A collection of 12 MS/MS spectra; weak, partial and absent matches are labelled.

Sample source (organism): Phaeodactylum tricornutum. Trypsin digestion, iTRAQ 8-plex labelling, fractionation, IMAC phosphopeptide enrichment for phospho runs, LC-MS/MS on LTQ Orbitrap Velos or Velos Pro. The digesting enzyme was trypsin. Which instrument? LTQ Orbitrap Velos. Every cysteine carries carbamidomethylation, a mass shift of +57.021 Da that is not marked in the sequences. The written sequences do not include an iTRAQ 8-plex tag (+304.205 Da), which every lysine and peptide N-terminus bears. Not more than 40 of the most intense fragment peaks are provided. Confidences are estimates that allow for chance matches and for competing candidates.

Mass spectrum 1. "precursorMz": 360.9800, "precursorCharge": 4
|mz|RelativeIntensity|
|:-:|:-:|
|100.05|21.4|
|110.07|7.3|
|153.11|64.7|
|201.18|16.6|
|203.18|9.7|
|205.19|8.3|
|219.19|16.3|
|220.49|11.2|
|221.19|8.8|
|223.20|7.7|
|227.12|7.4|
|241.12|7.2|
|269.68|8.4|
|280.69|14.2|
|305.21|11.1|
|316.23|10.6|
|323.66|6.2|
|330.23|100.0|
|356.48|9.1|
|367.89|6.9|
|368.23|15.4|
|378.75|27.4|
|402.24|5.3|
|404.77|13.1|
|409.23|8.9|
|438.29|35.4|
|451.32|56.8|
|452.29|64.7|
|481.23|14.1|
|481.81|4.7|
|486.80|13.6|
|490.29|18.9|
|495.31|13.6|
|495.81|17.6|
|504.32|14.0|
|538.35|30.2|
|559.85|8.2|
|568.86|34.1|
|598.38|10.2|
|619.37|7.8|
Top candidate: VRVPFSK
Confidence in the match: weak
Interpreted peaks:
y2(2+)	269.68
b2(2+)	280.69
whole tag	305.21
b3(2+)	330.23
prec-H2O(4+)	356.48
b4(2+)	378.75
y1	451.32
b5(2+)	452.29
b6-H2O(2+)	486.80
b6(2+)	495.81
y2	538.35

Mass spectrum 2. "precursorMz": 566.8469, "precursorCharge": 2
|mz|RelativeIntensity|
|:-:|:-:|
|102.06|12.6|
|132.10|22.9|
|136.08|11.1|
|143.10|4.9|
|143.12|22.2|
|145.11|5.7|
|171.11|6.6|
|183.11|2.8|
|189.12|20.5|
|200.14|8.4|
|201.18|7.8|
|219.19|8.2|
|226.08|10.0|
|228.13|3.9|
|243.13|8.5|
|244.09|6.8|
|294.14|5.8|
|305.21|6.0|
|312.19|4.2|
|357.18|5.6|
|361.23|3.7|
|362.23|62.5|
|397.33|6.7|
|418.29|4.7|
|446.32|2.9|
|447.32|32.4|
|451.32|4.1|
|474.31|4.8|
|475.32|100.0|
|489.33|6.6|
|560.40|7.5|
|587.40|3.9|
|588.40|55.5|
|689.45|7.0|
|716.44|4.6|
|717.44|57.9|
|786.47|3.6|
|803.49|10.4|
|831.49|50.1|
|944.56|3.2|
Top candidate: GILENLGL
Confidence in the match: strong
Mods: only the fixed ones | Theoretical neutral mass: 1131.6806 Da | Precursor error: -1.2 ppm | Order not fixed by the main ion series: none
Interpreted peaks:
imm(E)	102.06
y1	132.10
y2-H2O	171.11
y2	189.12
internal NL-CO	200.14
internal EN-H2O	226.08
internal NL	228.13
internal LE	243.13
internal EN	244.09
whole tag	305.21
internal LEN	357.18
b1	362.23
a2	447.32
b2	475.32
a3	560.40
b3	588.40
a4	689.45
b4	717.44
a5	803.49
b5	831.49
b6	944.56

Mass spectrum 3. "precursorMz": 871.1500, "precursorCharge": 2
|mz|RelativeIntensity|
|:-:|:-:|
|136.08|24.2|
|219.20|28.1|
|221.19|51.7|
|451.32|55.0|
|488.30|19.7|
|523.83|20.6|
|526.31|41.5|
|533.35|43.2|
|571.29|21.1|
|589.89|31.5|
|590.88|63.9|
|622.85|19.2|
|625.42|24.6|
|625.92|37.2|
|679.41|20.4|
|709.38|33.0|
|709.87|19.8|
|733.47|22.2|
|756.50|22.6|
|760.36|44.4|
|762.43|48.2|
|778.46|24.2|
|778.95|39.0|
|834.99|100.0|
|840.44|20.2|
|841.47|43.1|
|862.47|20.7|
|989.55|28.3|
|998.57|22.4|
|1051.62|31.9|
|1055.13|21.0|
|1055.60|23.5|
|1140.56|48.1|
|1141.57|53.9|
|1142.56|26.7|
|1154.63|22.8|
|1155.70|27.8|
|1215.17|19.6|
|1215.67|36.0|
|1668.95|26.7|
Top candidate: no confident match

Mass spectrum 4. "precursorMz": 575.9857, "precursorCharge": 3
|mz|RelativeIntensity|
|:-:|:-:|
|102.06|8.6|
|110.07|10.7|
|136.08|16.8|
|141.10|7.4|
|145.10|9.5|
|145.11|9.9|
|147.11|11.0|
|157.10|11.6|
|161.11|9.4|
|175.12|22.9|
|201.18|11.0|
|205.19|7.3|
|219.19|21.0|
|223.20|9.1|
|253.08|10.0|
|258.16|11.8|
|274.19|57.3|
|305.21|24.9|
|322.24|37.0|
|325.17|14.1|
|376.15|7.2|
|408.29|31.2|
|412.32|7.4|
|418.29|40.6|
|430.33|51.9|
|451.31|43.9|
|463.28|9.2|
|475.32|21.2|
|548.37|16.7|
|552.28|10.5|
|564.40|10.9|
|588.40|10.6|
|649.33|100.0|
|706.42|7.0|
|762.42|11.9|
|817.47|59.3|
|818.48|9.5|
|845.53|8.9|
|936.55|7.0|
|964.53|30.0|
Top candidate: IGLNDFIPYDVR
Confidence in the match: very strong
Mods: only the fixed ones | Theoretical neutral mass: 1724.9404 Da | Precursor error: -3.0 ppm | Order not fixed by the main ion series: N4-D5, Y9-D10
Interpreted peaks:
imm(Y)	136.08
y1	175.12
y2	274.19
whole tag	305.21
y5(2+)	325.17
internal PYD	376.15
b1	418.29
b2	475.32
y4	552.28
b3	588.40
y5	649.33
y6	762.42
b5	817.47
a6	936.55
b6	964.53

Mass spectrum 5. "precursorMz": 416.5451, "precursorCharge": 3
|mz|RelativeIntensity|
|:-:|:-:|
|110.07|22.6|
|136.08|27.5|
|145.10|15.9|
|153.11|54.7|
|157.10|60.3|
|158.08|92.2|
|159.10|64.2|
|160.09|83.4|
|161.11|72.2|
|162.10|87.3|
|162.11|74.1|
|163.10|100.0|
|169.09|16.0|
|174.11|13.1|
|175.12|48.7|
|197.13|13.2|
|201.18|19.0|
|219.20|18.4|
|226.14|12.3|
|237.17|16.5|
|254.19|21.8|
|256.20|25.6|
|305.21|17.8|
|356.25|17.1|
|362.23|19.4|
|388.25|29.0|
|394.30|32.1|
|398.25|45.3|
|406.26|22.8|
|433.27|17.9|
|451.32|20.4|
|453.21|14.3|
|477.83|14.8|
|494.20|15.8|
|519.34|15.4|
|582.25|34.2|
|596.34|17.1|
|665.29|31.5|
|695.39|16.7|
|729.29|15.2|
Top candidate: TLM(ox)EYDR
Confidence in the match: strong
Mods: oxidation on M3 | Theoretical neutral mass: 1246.6170 Da | Precursor error: -2.9 ppm | Order not fixed by the main ion series: Y5-D6
Interpreted peaks:
imm(Y)	136.08
y1	175.12
b1	406.26
y3	453.21
b2	519.34
y4	582.25
y5-CH4SO	665.29
y5	729.29

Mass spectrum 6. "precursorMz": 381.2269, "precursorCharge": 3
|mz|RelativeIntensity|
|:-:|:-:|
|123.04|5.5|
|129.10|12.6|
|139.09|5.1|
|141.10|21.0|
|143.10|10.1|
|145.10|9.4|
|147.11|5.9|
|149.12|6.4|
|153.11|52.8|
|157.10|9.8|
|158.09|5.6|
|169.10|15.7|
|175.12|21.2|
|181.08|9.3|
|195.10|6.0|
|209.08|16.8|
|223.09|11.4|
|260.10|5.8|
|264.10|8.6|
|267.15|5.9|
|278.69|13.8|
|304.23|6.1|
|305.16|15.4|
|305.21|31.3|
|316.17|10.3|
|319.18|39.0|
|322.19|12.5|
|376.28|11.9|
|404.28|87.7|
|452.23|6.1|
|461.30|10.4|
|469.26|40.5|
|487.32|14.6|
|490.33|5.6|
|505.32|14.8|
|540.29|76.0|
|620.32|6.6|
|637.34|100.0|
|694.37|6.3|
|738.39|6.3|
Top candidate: VTPAFFR
Confidence in the match: very strong
Mods: only the fixed ones | Theoretical neutral mass: 1140.6598 Da | Precursor error: -0.8 ppm | Order not fixed by the main ion series: none
Interpreted peaks:
internal PA-CO	141.10
y1-NH3	158.09
internal PA	169.10
y1	175.12
y2-NH3	305.16
internal PAF	316.17
y5(2+)	319.18
y2	322.19
a1	376.28
b1	404.28
y3-NH3	452.23
y3	469.26
b2-H2O	487.32
b2	505.32
y4	540.29
y5-NH3	620.32
y5	637.34
y6	738.39

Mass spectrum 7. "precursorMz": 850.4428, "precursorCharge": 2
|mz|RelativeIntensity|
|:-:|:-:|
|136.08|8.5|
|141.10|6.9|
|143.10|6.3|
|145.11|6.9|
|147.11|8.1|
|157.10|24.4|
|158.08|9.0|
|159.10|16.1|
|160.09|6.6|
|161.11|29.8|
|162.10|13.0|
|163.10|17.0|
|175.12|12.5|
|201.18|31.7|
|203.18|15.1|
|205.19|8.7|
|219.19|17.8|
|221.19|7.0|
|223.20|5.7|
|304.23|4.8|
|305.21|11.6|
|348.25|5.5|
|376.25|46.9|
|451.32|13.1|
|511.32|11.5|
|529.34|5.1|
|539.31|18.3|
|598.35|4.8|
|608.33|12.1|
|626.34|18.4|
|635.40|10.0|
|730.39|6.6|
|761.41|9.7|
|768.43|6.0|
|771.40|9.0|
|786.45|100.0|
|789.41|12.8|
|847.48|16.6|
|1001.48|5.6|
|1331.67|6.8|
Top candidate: AYSYPDM(ox)TK
Confidence in the match: strong
Mods: oxidation on M7 | Theoretical neutral mass: 1698.8748 Da | Precursor error: -2.2 ppm | Order not fixed by the main ion series: P5-D6, M7-T8
Interpreted peaks:
imm(Y)	136.08
whole tag	305.21
a1	348.25
b1	376.25
y1	451.32
a2	511.32
b2	539.31
a3	598.35
b3-H2O	608.33
b3	626.34
y3-CH4SO	635.40
a4	761.41
b4-H2O	771.40
b4	789.41
y5-CH4SO	847.48
b6	1001.48

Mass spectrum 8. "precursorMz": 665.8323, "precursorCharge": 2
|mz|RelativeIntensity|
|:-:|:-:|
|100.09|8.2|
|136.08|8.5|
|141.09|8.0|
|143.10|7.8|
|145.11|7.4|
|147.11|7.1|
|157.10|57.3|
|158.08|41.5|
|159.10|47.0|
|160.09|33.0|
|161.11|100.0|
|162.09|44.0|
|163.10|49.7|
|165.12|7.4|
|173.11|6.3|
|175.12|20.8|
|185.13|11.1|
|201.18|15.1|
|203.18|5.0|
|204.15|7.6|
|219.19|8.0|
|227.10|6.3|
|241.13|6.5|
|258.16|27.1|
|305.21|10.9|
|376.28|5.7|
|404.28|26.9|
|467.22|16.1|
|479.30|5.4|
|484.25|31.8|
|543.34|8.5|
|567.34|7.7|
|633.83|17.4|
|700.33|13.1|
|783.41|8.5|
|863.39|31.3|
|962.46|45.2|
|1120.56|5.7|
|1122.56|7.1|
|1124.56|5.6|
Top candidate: VYSEPEM(ox)R
Confidence in the match: moderate
Interpreted peaks:
imm(Y)	136.08
y1	175.12
y2-CH4SO	258.16
whole tag	305.21
a1	376.28
b1	404.28
y4-CH4SO	484.25
b2	567.34
prec-CH4SO(2+)	633.83
y6-CH4SO	700.33
b4	783.41
y7-CH4SO	863.39

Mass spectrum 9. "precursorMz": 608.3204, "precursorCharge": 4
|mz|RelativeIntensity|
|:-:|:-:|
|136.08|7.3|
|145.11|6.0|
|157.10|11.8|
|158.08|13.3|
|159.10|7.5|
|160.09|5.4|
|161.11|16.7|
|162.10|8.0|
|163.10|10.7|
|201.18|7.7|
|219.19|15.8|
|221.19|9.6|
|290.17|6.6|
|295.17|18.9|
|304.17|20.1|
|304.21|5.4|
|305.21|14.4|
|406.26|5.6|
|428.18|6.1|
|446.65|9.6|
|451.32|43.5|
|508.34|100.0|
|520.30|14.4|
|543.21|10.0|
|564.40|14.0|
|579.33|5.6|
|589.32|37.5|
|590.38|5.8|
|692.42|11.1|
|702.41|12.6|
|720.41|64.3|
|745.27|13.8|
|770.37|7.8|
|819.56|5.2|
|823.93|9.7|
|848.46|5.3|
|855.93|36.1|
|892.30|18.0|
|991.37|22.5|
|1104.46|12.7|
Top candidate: TNSLPSDQDSDM(ox)VLVGK
Confidence in the match: strong
Mods: oxidation on M12 | Theoretical neutral mass: 2429.2569 Da | Precursor error: -1.8 ppm | Order not fixed by the main ion series: S3-L4, P5-M12, V13-L14
Interpreted peaks:
internal VG	157.10
y3(2+)	304.21
whole tag	305.21
b1	406.26
internal PSDQ	428.18
y1	451.32
y2	508.34
b2	520.30
internal PSDQD	543.21
a3	579.33
b3-H2O	589.32
y3-NH3	590.38
a4	692.42
b4-H2O	702.41
b4	720.41
y5	819.56
y13-CH4SO(2+)	823.93
y13(2+)	855.93

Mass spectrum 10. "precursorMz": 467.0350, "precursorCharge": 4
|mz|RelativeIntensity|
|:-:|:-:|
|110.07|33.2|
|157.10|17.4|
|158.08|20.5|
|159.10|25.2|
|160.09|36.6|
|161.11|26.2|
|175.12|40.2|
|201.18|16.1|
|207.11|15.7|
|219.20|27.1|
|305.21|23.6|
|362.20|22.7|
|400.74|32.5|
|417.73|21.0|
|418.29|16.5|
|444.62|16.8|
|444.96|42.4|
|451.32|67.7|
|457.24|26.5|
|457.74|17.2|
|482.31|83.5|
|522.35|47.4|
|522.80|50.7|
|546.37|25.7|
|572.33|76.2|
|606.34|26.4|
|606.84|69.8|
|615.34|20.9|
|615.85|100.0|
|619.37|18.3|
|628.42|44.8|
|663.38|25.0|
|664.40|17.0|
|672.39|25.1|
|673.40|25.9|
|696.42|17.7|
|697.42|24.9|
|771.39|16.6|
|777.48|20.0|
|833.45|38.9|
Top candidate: RNPQPFVSLAK
Confidence in the match: strong
Mods: only the fixed ones | Theoretical neutral mass: 1864.1144 Da | Precursor error: -1.9 ppm | Order not fixed by the main ion series: R1-Q4, P5-F6
Interpreted peaks:
whole tag	305.21
b4(2+)	400.74
y1	451.32
y2	522.35
b6(2+)	522.80
b7(2+)	572.33
b8-H2O(2+)	606.84
b8(2+)	615.85
b9-H2O(2+)	663.38
b9(2+)	672.39

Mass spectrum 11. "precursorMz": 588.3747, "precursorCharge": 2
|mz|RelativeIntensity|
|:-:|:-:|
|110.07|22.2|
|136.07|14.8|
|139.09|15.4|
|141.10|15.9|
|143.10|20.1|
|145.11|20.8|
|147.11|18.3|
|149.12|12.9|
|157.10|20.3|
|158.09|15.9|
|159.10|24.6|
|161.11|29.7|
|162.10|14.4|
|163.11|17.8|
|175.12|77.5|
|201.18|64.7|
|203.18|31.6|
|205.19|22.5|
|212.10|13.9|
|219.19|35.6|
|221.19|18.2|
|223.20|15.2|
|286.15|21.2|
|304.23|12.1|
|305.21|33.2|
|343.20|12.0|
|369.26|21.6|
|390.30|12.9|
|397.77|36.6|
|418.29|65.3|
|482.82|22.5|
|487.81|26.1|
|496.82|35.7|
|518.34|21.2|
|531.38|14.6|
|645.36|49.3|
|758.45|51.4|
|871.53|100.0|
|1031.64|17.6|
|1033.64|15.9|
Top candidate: LIGTALQR
Confidence in the match: weak
Interpreted peaks:
y1-NH3	158.09
y1	175.12
y2-NH3	286.15
internal IGTA	343.20
a1	390.30
b1	418.29
b2	531.38
y6	645.36
y7	758.45

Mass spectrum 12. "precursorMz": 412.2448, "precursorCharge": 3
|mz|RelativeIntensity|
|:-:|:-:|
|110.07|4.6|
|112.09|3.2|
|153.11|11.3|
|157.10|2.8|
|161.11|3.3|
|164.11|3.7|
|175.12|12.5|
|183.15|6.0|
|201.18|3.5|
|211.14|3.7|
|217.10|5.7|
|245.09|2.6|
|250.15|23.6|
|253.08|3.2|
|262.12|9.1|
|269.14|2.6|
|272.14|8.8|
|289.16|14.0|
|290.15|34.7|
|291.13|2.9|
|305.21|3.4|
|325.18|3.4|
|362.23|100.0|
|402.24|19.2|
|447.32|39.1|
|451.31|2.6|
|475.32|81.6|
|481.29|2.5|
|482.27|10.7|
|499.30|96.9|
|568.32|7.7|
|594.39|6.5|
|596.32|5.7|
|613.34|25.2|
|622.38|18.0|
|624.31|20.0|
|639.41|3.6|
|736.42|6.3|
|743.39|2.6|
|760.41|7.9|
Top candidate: GIFNPLNR
Confidence in the match: very strong
Mods: only the fixed ones | Theoretical neutral mass: 1233.7137 Da | Precursor error: -0.9 ppm | Order not fixed by the main ion series: none
Interpreted peaks:
imm(R-NH3)	112.09
y1	175.12
internal PL-CO	183.15
internal PL	211.14
y4(2+)	250.15
internal FN	262.12
y2-NH3	272.14
y2	289.16
internal NPL	325.18
b1	362.23
y3	402.24
a2	447.32
b2	475.32
y4-H2O	481.29
y4-NH3	482.27
y4	499.30
a3	594.39
y5-NH3	596.32
y5	613.34
b3	622.38
b4	736.42
y6-NH3	743.39
y6	760.41